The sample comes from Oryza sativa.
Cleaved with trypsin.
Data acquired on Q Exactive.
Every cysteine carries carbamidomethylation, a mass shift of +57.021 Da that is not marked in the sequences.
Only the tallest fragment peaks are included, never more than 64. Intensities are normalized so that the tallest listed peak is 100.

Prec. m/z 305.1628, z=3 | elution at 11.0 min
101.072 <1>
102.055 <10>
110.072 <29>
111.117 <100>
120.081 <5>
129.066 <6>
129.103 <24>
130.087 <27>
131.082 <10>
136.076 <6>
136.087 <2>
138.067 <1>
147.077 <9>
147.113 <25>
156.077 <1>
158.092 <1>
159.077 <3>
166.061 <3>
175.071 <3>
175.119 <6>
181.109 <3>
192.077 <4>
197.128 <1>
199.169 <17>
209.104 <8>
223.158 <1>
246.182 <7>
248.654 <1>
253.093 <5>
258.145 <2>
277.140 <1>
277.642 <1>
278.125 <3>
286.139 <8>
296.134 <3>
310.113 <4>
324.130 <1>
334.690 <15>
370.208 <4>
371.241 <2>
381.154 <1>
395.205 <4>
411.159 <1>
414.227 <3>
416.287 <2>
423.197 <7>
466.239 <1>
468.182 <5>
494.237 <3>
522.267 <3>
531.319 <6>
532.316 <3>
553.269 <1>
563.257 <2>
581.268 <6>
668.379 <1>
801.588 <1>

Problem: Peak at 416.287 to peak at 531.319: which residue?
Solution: Gap of 115.032 observed, consistent with residue mass 115.027 for aspartate (D).

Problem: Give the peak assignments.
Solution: 147.11 = y1, 246.18 = y2, 416.29 = y4, 531.32 = y5, 668.38 = y6, 334.69 = y6^2+, 370.21 = y7^2+, 175.07 = b2, 129.10 = y1-H2O, 130.09 = y1-NH3, 147.08 = a2, 278.13 = int. SAH-H2O, 286.14 = int. DGL, 296.13 = int. SAH, 310.11 = int. HDG, 324.13 = int. AHD, 381.15 = int. AHDG, 411.16 = int. SAHD, 423.20 = int. HDGL, 110.07 = Imm-H

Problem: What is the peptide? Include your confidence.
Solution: SSAHDGLVK
Confidence in the match: 99%